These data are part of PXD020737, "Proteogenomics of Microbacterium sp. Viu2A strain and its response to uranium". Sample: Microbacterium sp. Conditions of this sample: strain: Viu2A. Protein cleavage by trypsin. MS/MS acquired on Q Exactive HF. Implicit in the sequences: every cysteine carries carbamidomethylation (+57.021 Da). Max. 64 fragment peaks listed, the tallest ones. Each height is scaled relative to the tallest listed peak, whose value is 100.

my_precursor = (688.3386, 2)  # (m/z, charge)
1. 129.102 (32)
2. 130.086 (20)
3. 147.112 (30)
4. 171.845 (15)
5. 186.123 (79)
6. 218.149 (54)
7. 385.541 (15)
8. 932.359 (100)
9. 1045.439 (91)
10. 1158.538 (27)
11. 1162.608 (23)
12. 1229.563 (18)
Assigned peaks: y1-H2O = 129.102; y1-NH3 = 130.086; y1 = 147.112; y2 = 218.149; b8 = 932.359; b9 = 1045.439; b11 = 1229.563
Call: DSREDVDDILAK (fairly high)
Modifications: none; Theoretical neutral mass: 1374.6627 Da; Matched intensity: 68%; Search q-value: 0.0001; Measured neutral mass: 1374.663 Da; Order not fixed by the main ion series: D1-D8